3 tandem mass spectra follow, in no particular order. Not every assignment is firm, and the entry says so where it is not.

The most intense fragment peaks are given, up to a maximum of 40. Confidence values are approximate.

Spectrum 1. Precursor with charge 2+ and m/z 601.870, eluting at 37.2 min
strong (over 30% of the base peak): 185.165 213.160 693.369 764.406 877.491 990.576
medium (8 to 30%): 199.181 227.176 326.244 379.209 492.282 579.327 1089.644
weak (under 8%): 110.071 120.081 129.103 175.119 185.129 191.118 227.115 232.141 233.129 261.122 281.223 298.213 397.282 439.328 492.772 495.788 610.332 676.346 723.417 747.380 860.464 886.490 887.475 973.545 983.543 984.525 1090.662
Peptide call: IVILANSIFGR - low, 50% / IVILANSLFGR - low, 50%
Ion assignments (first sequence):
764.406	y7
990.576	y9
877.491	y8
213.160	b2
185.165	a2
693.369	y6
326.244	b3
199.181	internal-IL-CO
579.327	y5
227.176	internal-IL
379.209	y3
1089.644	y10
120.081	Imm-F
747.380	y7-NH3
397.282	internal-VILA
298.213	internal-ILA
860.464	y8-NH3
232.141	y2
973.545	y9-NH3
175.119	y1
676.346	y6-NH3
439.328	b4
495.788	y9(2+)
185.129	internal-LA

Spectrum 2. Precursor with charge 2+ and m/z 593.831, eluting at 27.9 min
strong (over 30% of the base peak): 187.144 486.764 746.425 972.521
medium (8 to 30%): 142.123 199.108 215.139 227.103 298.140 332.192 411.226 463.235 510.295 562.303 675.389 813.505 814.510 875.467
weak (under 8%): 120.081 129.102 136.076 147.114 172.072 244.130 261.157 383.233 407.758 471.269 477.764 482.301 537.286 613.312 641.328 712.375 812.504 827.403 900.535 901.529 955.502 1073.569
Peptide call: ITPEALVMANK - high, 99%
Intensity explained: 84% | Stretches of unproven order: none
Ion assignments:
486.764	y9(2+)
972.521	y9
746.425	y7
187.144	a2
875.467	y8
227.103	internal-PE
562.303	y5
463.235	y4
215.139	b2
199.108	internal-TP
298.140	internal-PEA
675.389	y6
411.226	internal-PEAL
510.295	internal-PEALV
332.192	y3
129.102	y1-H2O
261.157	y2
537.286	y10(2+)
147.114	y1
1073.569	y10
955.502	y9-NH3
244.130	y2-NH3

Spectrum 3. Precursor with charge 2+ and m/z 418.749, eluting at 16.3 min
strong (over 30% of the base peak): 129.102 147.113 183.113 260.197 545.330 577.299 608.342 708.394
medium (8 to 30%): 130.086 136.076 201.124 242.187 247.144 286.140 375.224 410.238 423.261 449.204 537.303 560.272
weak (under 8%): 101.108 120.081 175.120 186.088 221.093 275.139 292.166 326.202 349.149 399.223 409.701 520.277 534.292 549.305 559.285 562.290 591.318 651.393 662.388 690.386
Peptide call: KYGLDLK - high, 99%
Intensity explained: 77% | Stretches of unproven order: G3-L4
Ion assignments:
129.102	y1-H2O
260.197	y2
708.394	y6
147.113	y1
545.330	y5
577.299	b5
449.204	internal-YGLD
130.086	y1-NH3
560.272	b5-NH3
410.238	precursor-NH3(2+)
136.076	Imm-Y
286.140	internal-GLD
375.224	y3
242.187	y2-H2O
101.108	a1
690.386	b6
549.305	a5
559.285	b5-H2O
662.388	a6
275.139	b2-NH3
221.093	internal-YG
399.223	internal-GLDL
292.166	b2

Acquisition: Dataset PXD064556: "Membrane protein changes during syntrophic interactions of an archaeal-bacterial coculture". Species listed for the study: Nitratidesulfovibrio vulgaris str. Hildenborough and Methanococcus maripaludis S2. Sample details: treatment: monoculture; material: whole cells; medium: CCMA medium, anaerobic, 37 °C; time: stationary phase. The enzyme used for digestion was trypsin. Setup: Orbitrap Exploris 480, HCD.